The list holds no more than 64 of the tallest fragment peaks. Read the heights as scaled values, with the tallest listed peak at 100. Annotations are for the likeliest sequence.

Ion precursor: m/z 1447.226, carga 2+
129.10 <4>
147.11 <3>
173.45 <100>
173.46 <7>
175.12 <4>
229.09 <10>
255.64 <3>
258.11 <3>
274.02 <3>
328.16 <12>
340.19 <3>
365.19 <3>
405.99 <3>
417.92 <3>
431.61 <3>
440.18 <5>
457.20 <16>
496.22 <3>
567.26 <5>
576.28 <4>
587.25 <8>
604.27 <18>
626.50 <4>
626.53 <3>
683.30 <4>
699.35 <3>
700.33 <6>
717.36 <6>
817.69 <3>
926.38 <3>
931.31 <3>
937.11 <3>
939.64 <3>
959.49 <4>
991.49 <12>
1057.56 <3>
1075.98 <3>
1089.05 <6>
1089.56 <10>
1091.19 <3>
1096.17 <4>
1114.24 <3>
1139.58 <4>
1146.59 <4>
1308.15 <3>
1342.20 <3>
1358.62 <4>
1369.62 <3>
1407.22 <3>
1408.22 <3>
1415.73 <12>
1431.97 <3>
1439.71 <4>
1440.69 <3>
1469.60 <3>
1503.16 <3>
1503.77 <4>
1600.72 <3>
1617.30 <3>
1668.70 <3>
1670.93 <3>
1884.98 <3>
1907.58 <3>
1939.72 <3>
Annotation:
m/z 147.11: y1
m/z 365.19: y3
m/z 496.22: y4
m/z 567.26: y5
m/z 1089.05: y20^2
m/z 229.09: b2
m/z 328.16: b3
m/z 457.20: b4
m/z 604.27: b5
m/z 717.36: b6
m/z 1139.58: b10
m/z 129.10: y1-H2O
m/z 440.18: b4-NH3
m/z 587.25: b5-NH3
m/z 699.35: b6-H2O
m/z 700.33: b6-NH3
m/z 576.28: a5
m/z 340.19: int(PEL)
m/z 1089.56: y20^2 iso1
Best match: NNVEFIPVPELVGKDNYAVLDAMM[Oxidation]AK, probability 85%; alternatively NNVEFIPVPELVGKDNYAVLDAM[Oxidation]MAK, probability 5%
These differ only in where the modification sits.
Mods: oxidation on M24
Theoretical neutral mass: 2892.4402 Da
Intensity explained: 33%
Cleavages seen: 10 of 25
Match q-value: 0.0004
Observed mass: 2892.437 Da
Residues the ladder does not order: P7-E10, L11-D21, M24-A25

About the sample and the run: Species in the dataset: Sulfurospirillum multivorans and Sulfurospirillum cavolei NBRC 109482. Recorded for this sample: material: cells; extract: crude extract, short SDS gel cleanup. The proteins were cleaved with trypsin. These are HCD spectra acquired on Orbitrap Fusion.